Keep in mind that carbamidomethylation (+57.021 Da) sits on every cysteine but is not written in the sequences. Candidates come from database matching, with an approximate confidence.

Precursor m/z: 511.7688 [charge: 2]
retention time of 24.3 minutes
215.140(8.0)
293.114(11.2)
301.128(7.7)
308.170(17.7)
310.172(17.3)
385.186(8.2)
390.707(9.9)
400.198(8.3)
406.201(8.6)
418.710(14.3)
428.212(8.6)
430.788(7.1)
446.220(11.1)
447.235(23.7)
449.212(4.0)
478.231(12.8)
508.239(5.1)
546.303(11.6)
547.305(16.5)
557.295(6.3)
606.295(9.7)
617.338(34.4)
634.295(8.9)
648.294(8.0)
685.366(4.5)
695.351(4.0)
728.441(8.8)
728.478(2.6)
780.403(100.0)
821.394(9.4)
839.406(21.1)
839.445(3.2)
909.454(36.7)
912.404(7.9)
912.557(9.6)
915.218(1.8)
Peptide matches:
#1 LEYAVHYK (high, 99%)
Modified residues: none | Bond coverage: 6 of 7
Interpreted peaks:
780.403 → y6
909.454 → y7
617.338 → y5
447.235 → y3
308.170 → internal-AVH
310.172 → y2
546.303 → y4
293.114 → internal-EY
446.220 → y7-H2O(2+)
390.707 → y6(2+)
406.201 → b3
400.198 → internal-VHY
215.140 → a2
301.128 → internal-HY
695.351 → b6-H2O

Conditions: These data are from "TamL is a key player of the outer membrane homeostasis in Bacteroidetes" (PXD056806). Source species: Flavobacterium johnsoniae. Recorded for this sample: medium: CYE medium. The proteins underwent trypsin digestion. The measurements were made on timsTOF Pro.